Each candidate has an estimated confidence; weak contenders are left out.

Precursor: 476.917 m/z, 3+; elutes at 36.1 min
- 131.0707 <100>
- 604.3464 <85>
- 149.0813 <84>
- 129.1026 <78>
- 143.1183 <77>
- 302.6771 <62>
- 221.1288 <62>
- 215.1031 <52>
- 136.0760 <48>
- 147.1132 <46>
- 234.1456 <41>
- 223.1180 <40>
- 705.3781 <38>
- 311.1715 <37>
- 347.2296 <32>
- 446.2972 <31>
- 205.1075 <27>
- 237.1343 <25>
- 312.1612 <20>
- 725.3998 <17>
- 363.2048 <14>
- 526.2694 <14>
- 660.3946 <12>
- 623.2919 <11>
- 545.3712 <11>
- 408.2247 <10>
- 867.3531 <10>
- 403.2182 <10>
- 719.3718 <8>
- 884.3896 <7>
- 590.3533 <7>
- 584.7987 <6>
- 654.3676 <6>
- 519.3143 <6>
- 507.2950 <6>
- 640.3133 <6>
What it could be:
1. KAYYNEDVVLSK (almost certain, 99%)
Modified residues: none
Molecular formula: C65H101N15O21
Intensity explained: 31%
Bond coverage: 9 of 11
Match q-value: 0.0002
Protein match: Vacuolar iron transporter (VIT, Q8I5I0)
Location: 11-22
Organism: Plasmodium falciparum
Precursor neutral mass: 1427.729 Da
Stretches of unproven order: K1-Y3
Fragment ions: {"147.1132": "y1+", "234.1456": "y2+", "347.2296": "y3+", "446.2972": "y4+", "545.3712": "y5+", "660.3946": "y6+", "363.2048": "b3+", "526.2694": "b4+", "640.3133": "b5+", "884.3896": "b7+", "129.1026": "y1-H2O+", "623.2919": "b5-NH3+", "867.3531": "b7-NH3+", "136.0760": "imm(Y)"}

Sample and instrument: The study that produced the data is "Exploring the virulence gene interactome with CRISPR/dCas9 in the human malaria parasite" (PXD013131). Taxonomy: Plasmodium falciparum 3D7. Formaldehyde cross-linked ring-stage parasites, nuclear chromatin sonicated, anti-HA immunoprecipitation of dCas9-3HA, on-bead trypsin/LysC digestion, C18 StageTip desalting; nanoLC-MS/MS data-dependent label-free on Q Exactive HF-X. Recorded for this sample: strain: 3D7. Cleaved with trypsin. Fragmentation by HCD; spectra measured on Q Exactive HF-X.